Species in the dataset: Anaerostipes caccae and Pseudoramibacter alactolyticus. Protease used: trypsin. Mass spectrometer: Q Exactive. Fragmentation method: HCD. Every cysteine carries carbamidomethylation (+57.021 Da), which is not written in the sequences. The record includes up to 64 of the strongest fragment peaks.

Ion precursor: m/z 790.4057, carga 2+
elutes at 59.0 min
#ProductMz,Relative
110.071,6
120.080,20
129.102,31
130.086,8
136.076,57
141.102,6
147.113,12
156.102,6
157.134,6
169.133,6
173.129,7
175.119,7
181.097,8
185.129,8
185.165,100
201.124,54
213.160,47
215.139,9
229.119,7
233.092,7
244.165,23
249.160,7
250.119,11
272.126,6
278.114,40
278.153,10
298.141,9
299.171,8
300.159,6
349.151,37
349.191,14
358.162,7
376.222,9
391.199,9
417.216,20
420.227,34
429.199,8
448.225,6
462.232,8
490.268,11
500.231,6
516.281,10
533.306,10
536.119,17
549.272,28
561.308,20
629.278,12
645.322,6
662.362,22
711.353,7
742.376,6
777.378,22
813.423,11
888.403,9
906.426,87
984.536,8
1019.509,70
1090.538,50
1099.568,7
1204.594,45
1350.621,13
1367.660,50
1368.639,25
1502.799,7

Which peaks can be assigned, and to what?
129.102 = y_1-H2O; 130.086 = y_1-NH3; 136.076 = imm Y; 147.113 = y_1; 157.134 = int. AI-CO; 185.129 = int. AI; 185.165 = a_2; 201.124 = int. DI-CO; 213.160 = b_2; 229.119 = int. DI; 250.119 = int. YN-CO; 272.126 = int. EAA; 278.114 = int. YN; 278.153 = y_2; 299.171 = int. NAI; 349.151 = int. YNA; 349.191 = y_3; 358.162 = int. IED; 376.222 = b_3; 391.199 = int. IYN; 420.227 = y_4; 429.199 = int. AIED; 462.232 = int. IYNA; 490.268 = b_4; 533.306 = a_5; 549.272 = y_5; 561.308 = b_5; 645.322 = y_6-NH3; 662.362 = y_6; 777.378 = y_7; 888.403 = y_8-H2O; 906.426 = y_8; 1019.509 = y_9; 1090.538 = y_10; 1204.594 = y_11; 1350.621 = y_12-NH3; 1367.660 = y_12

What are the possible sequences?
{"VIYNAIEDIEAAMK": "99%"}

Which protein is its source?
Translation initiation factor IF-2 (infB, B0MD24, Anaerostipes caccae), residues 671 to 684.

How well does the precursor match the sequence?
Theoretical m/z = 790.4054, thus error = +0.3 ppm.

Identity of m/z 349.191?
The peak at m/z 349.191 is assigned to y_3, which represents the last 3 residues (AMK), charge 1+.

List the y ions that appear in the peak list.
y1, y2, y3, y4, y5, y6, y7, y8, y9, y10, y11 and y12.